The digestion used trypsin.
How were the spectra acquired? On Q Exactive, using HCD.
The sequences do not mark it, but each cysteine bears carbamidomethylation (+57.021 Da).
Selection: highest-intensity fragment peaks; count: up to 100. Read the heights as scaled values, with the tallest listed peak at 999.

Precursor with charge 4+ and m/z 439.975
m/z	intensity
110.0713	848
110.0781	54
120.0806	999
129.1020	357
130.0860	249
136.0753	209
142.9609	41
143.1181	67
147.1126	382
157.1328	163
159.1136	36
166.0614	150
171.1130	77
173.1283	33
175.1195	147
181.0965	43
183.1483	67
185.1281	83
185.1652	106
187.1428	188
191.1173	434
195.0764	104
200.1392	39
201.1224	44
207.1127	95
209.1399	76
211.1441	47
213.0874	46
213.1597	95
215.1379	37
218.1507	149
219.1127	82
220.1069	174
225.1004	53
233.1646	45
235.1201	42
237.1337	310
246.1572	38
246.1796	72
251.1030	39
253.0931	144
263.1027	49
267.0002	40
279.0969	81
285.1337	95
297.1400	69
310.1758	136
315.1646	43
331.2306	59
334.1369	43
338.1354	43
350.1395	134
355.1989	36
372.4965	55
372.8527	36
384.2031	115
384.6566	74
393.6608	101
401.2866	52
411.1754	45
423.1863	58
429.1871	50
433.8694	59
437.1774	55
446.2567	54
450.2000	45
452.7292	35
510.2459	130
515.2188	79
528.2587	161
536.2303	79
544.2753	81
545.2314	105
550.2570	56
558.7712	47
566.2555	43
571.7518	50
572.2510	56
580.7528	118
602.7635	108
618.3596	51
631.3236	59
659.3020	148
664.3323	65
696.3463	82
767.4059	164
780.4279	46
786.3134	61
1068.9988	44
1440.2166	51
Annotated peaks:
mz,ion
120.0806,imm(F)
110.0713,imm(H)
147.1126,y1
129.1020,y1-H2O
237.1337,b2
130.0860,y1-NH3
767.4059,y7
528.2587,b5
218.1507,y2
510.2459,y9^2+
384.2031,b3
544.2753,b10^2+
209.1399,a2
331.2306,y3
550.2570,y10-NH3^2+
437.1774,internal DHPS
446.2567,y4
429.1871,internal HFSG
558.7712,y10^2+
201.1224,y2-NH3
200.1392,y2-H2O
372.8527,y10^3+
355.1989,internal SGLP
452.7292,y8^2+
Plausible peptides:
#1 VHFSGLPDHPSHDIAK (confident, 99%)
Elemental formula: C79H117N23O23; Theoretical neutral mass: 1755.8693 Da; Share of listed intensity explained: 45%; Bonds covered: 12 of 15; Stretches of unproven order: V1-H2, S4-G5, S11-H12